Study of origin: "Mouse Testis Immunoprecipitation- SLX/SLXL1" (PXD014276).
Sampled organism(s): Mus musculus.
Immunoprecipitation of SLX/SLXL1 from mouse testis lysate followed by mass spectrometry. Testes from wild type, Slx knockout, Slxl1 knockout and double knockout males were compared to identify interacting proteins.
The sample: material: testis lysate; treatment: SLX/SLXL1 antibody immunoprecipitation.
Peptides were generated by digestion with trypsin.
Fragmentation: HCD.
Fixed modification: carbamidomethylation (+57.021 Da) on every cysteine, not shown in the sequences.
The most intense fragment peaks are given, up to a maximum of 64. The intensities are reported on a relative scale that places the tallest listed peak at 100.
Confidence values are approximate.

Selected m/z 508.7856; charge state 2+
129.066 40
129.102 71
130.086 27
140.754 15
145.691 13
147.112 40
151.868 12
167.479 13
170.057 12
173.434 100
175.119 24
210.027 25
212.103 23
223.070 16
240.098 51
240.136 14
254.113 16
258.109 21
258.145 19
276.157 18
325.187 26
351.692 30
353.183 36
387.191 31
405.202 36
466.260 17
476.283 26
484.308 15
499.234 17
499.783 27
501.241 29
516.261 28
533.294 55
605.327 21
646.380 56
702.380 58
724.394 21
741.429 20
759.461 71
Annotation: 147.11: y1 | 276.16: y2 | 405.20: y3 | 533.29: y4 | 646.38: y5 | 759.46: y6 | 258.11: b2 | 741.43: b6 | 129.10: y1-H2O | 130.09: y1-NH3 | 258.15: y2-H2O | 387.19: y3-H2O | 516.26: y4-NH3 | 240.10: b2-H2O | 353.18: b3-H2O | 466.26: b4-H2O | 724.39: b6-NH3 | 499.78: precursor-H2O 2+
Potential peptides:
  EQLLKEEK (99%)
Modifications: none | Elemental formula: C44H77N11O16 | Intensity explained: 54% | Source protein: Synaptonemal complex central element protein 1 (Syce1, Q9D495) | Position in protein: 195-202 | Measured neutral mass: 1015.557 Da | Stretches of unproven order: E1-Q2